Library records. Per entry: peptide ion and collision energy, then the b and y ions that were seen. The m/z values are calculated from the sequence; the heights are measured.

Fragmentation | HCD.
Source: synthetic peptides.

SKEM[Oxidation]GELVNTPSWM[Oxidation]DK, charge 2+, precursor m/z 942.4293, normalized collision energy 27
147.113  12 = y1; 216.134  24 = b2; 262.140  20 = y2; 345.177  26 = b3; 409.175  30 = y3; 492.212  15 = b4; 595.254  11 = y4; 678.276  19 = b6;
682.286  8 = y5; 779.339  100 = y6; 791.360  19 = b7; 880.387  34 = y7; 890.429  44 = b8; 994.430  66 = y8; 1004.472  21 = b9; 1093.498  37 = y9;
1105.519  30 = b10; 1206.582  26 = y10; 1335.625  7 = y11; 1392.646  21 = y12; 1475.683  17 = b13; 1539.682  11 = y13; 1622.719  7 = b14

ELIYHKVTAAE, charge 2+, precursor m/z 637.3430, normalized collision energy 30
148.060  46 = y1; 219.098  51 = y2; 243.134  100 = b2; 290.135  8 = y3; 356.218  28 = b3; 378.206  14 = y7^2+; 459.738  33 = y8^2+; 516.280  47 = y9^2+;
528.298  18 = b9^2+; 563.816  15 = b10^2+; 572.822  17 = y10^2+; 618.346  34 = y6; 656.340  13 = b5; 755.405  53 = y7; 784.435  7 = b6; 883.504  16 = b7;
918.468  59 = y8; 984.551  10 = b8; 1031.552  22 = y9; 1055.588  8 = b9

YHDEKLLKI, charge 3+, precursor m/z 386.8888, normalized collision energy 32
132.102  27 = y1; 243.686  2 = y4^2+; 260.197  66 = y2; 301.130  100 = b2; 307.734  2 = y5^2+; 337.151  3 = b5^2+; 372.255  1 = y6^2+; 373.281  27 = y3;
393.693  4 = b6^2+; 416.156  70 = b3; 429.768  2 = y7^2+; 450.235  3 = b7^2+; 486.365  14 = y4; 498.298  15 = y8^2+; 514.282  1 = b8^2+; 545.199  17 = b4;
614.460  3 = y5; 673.294  9 = b5; 743.503  1 = y6; 786.378  6 = b6; 858.529  3 = y7; 899.462  3 = b7

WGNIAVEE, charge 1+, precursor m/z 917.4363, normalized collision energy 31
148.060  2 = y1; 244.108  12 = b2; 277.103  7 = y2; 358.151  100 = b3; 376.171  4 = y3; 447.209  3 = y4; 471.235  22 = b4; 542.272  39 = b5;
641.341  20 = b6; 770.383  5 = b7

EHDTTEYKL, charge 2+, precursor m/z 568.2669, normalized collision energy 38
132.102  9 = y1; 260.197  64 = y2; 267.109  100 = b2; 382.136  54 = b3; 423.260  17 = y3; 483.183  17 = b4; 502.720  7 = b8^2+; 503.746  7 = y8^2+;
552.303  3 = y4; 584.231  34 = b5; 653.350  4 = y5; 713.274  35 = b6; 754.398  8 = y6; 869.425  15 = y7; 876.337  9 = b7

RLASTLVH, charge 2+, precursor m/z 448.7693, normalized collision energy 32
156.077  100 = y1; 255.145  11 = y2; 428.262  1 = b4; 529.309  15 = b5; 642.393  38 = b6; 741.462  41 = b7